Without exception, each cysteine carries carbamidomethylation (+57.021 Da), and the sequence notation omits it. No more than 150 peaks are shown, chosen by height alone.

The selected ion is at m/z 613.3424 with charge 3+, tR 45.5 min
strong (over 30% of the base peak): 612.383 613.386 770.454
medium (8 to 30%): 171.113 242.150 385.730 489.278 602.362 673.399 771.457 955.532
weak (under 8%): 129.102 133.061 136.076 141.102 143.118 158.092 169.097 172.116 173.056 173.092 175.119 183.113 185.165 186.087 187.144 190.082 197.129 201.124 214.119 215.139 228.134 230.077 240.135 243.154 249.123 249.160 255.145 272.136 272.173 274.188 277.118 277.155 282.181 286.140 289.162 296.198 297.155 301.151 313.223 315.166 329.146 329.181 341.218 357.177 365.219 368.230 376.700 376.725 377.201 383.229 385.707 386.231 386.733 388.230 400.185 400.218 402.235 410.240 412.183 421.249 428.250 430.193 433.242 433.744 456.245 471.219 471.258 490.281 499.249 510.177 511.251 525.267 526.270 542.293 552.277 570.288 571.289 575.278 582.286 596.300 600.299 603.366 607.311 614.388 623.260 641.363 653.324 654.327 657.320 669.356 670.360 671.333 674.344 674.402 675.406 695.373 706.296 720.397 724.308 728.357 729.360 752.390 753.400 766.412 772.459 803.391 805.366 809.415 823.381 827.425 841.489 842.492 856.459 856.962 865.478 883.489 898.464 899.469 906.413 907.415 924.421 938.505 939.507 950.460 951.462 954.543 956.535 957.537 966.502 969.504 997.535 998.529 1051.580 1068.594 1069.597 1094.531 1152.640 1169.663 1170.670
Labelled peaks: 175.119 (y1) | 289.162 (y2) | 388.230 (y3) | 489.278 (y4) | 602.362 (y5) | 673.399 (y6) | 770.454 (y7) | 385.730 (y7++) | 841.489 (y8) | 421.249 (y8++) | 955.532 (y9) | 1169.663 (y11) | 171.113 (b2) | 242.150 (b3) | 341.218 (b4) | 456.245 (b5) | 570.288 (b7) | 669.356 (b8) | 883.489 (b10) | 997.535 (b11) | 158.092 (y1-NH3) | 272.136 (y2-NH3) | 376.725 (y7-H2O++) | 938.505 (y9-NH3) | 1051.580 (y10-NH3) | 1152.640 (y11-NH3) | 552.277 (b7-H2O) | 752.390 (b9-H2O) | 865.478 (b10-H2O) | 143.118 (a2) | 313.223 (a4) | 428.250 (a5) | 542.293 (a7) | 641.363 (a8) | 141.102 (internal AP-CO) | 169.097 (internal AP) | 173.056 (internal N(deam)G) | 183.113 (internal VT-H2O) | 186.087 (internal NA) | 187.144 (internal TI-CO) | 197.129 (internal TI-H2O) | 201.124 (internal VT) | 214.119 (internal VN) | 215.139 (internal TI) | 228.134 (internal IN) | 230.077 (internal N(deam)GG) | 240.135 (internal APA) | 282.181 (internal PAL) | 286.140 (internal AVN(deam)) | 297.155 (internal TVN-H2O) | 315.166 (internal TVN) | 329.146 (internal VN(deam)GG) | 329.181 (internal TIN) | 357.177 (internal AAVN(deam)) | 383.229 (internal PALT) | 400.218 (internal TINA) | 172.116 (b2 iso1) | 243.154 (b3 iso1) | 386.231 (y7++ iso1) | 386.733 (y7++ iso2) | 490.281 (y4 iso1) | 571.289 (b7 iso1) | 603.366 (y5 iso1) | 670.360 (b8 iso1) | 674.402 (y6 iso1) | 675.406 (y6 iso2) | 753.400 (b9-H2O iso1) | 771.457 (y7 iso1) | 772.459 (y7 iso2) | 842.492 (y8 iso1) | 939.507 (y9-NH3 iso1) | 956.535 (y9 iso1) | 957.537 (y9 iso2) | 1170.670 (y11 iso1)
Peptide candidates:
1. VAAVN(deam)GGVTINAPALTVNR: 98%
Mods: deamidation on N5 | Precursor error: -0.2 ppm | Explained intensity: 51% | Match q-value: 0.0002 | Organism: Cupriavidus necator

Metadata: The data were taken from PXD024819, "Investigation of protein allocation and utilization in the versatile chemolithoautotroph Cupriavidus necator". The sample comes from Cupriavidus necator H16. The sample: strain: H16 (DSM 428); genome: GCA_000009285.2; material: whole cells; setting: chemostat steady state; medium: minimal medium, ammonium limitation (fructose carbon source); dilution rate: 0.20 per hour. The peptides result from digestion with trypsin. Mass spectrometer Q Exactive HF, fragmentation HCD.